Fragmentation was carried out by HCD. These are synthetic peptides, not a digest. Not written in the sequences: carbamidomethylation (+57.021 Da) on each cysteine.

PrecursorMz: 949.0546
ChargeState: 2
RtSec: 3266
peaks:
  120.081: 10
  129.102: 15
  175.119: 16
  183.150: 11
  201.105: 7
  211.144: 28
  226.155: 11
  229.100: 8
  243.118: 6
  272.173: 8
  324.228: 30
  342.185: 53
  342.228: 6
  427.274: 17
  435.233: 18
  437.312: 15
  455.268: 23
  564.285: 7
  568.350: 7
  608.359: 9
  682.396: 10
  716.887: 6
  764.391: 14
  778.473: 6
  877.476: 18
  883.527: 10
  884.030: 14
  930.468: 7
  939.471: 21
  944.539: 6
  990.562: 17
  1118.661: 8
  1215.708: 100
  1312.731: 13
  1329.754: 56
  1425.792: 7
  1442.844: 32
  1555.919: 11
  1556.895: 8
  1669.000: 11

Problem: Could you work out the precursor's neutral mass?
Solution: Applying (m/z − 1.00728) × 2 yields 1896.095 Da.

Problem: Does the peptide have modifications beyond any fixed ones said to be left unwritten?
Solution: No, nothing to report.

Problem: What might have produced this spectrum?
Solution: MPLLLNPKLLSLEYPR, 0.99

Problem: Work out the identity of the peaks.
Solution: 175.119 -> y(1) | 272.173 -> y(2) | 435.233 -> y(3) | 764.391 -> y(6) | 877.476 -> y(7) | 990.562 -> y(8) | 1118.661 -> y(9) | 1215.708 -> y(10) | 608.359 -> y(10)²⁺ | 1329.754 -> y(11) | 1442.844 -> y(12) | 1555.919 -> y(13) | 778.473 -> y(13)²⁺ | 1669.000 -> y(14) | 883.527 -> y(15)²⁺ | 229.100 -> b(2) | 342.185 -> b(3) | 455.268 -> b(4) | 568.350 -> b(5) | 682.396 -> b(6) | 1312.731 -> y(11)-NH3 | 1425.792 -> y(12)-NH3 | 201.105 -> a(2) | 427.274 -> a(4) | 183.150 -> internal PL-CO | 211.144 -> internal PL | 226.155 -> internal PK | 324.228 -> internal PLL | 437.312 -> internal PLLL | 884.030 -> y(15)²⁺ isotope

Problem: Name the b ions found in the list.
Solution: b2, b3, b4, b5 and b6.